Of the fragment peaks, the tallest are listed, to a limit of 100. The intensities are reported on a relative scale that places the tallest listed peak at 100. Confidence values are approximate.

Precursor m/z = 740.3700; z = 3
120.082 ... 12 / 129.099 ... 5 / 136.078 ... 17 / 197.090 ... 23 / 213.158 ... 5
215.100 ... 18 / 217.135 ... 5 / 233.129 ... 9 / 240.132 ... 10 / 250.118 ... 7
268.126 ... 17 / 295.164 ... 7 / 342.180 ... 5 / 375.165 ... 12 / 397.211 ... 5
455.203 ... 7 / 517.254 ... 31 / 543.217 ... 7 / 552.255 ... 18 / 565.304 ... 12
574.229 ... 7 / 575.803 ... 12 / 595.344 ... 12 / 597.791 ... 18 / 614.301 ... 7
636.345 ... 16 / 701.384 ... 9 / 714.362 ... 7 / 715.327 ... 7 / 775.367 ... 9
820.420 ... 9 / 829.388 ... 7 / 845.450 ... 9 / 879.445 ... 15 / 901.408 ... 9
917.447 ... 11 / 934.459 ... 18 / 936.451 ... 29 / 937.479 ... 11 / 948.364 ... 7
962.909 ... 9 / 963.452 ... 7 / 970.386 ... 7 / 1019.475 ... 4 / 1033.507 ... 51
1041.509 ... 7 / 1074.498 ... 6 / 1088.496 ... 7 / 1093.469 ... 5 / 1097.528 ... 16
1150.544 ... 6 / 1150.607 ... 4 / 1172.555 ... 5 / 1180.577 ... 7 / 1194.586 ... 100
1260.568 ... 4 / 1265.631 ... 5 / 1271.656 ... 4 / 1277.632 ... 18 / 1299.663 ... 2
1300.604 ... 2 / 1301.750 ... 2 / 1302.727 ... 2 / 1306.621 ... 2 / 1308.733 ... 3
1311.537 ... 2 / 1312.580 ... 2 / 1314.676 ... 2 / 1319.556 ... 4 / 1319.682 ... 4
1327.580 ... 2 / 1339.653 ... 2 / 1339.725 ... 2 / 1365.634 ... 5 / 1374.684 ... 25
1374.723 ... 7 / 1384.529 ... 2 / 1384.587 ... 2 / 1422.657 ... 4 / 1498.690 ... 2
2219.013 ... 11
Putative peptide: LDAPVVSYPPFPGNEANYLR
Probability: 0.90
Runners-up: nothing close
Modified residues: none
Elemental formula: C103H151N25O30
Share of listed intensity explained: 33%
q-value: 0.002
From protein: Radial spoke head 6 homolog A (RSPH6A, A0A287AGL6)
Protein positions: 471-490
Protein's organism: Sus scrofa
Observed mass: 2218.088 Da
Residues whose order the peaks leave open: L1-P4, S7-Y8, N14-E15, N17-R20
Ion assignments:
- 1033.507: y9
- 517.254: y9^2+
- 936.451: y8
- 1374.684: y12
- 1277.632: y11
- 136.078: imm(Y)
- 636.345: y5
- 879.445: y7
- 565.304: y4
- 595.344: b6
- 120.082: imm(F)
- 845.450: b8
- 1180.577: y10
- 342.180: internal-PPF
- 397.211: b4
- 1265.631: b12-H2O

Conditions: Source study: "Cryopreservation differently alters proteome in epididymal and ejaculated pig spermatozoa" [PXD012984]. The material is from Sus scrofa domesticus. The peptides result from digestion with trypsin. Mass spectrometer used: TripleTOF 5600.